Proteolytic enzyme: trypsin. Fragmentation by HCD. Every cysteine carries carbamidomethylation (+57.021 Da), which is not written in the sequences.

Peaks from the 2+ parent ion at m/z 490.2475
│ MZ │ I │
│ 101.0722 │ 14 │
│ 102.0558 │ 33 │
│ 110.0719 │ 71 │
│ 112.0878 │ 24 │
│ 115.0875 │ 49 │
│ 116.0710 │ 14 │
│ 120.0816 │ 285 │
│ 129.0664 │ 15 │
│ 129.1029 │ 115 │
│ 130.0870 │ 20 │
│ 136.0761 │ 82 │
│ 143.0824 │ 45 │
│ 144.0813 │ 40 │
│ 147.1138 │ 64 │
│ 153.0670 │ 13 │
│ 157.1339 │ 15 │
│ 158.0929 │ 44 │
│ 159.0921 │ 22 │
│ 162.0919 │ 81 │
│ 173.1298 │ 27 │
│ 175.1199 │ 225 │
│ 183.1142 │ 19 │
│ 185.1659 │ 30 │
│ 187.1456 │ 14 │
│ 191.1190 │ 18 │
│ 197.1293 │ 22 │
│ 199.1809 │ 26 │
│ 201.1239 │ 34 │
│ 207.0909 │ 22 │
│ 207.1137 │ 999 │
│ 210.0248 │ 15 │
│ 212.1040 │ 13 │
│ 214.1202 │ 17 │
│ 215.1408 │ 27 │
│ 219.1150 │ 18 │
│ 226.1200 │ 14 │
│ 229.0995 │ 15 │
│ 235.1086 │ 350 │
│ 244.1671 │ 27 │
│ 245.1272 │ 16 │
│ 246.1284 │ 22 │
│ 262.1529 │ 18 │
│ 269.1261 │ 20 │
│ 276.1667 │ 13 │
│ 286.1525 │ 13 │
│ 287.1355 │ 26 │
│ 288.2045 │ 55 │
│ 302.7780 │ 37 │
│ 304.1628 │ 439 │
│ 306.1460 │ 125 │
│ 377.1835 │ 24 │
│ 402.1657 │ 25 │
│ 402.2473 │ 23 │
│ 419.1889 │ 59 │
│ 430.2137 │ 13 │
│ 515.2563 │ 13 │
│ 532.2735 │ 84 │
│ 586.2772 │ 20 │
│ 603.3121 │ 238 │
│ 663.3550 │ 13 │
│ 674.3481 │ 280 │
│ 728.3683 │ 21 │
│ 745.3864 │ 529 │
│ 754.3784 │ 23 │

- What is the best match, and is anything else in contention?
  SFAAALDER, probability 99%

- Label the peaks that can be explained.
  175.1199 [y1]; 304.1628 [y2]; 419.1889 [y3]; 532.2735 [y4]; 603.3121 [y5]; 674.3481 [y6]; 745.3864 [y7]; 235.1086 [b2]; 306.1460 [b3]; 377.1835 [b4]; 158.0929 [y1-17]; 286.1525 [y2-18]; 287.1355 [y2-17]; 402.1657 [y3-17]; 430.2137 [b5-18]; 207.1137 [a2]; 115.0875 [internal-AA-28]; 143.0824 [internal-AA]; 191.1190 [internal-FA-28]; 214.1202 [internal-AAA]; 219.1150 [internal-FA]; 102.0558 [imm. E]; 112.0878 [imm. R-17]; 120.0816 [imm. F]

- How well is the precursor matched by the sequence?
  Calculated m/z: 490.2458; error: +3.5 ppm.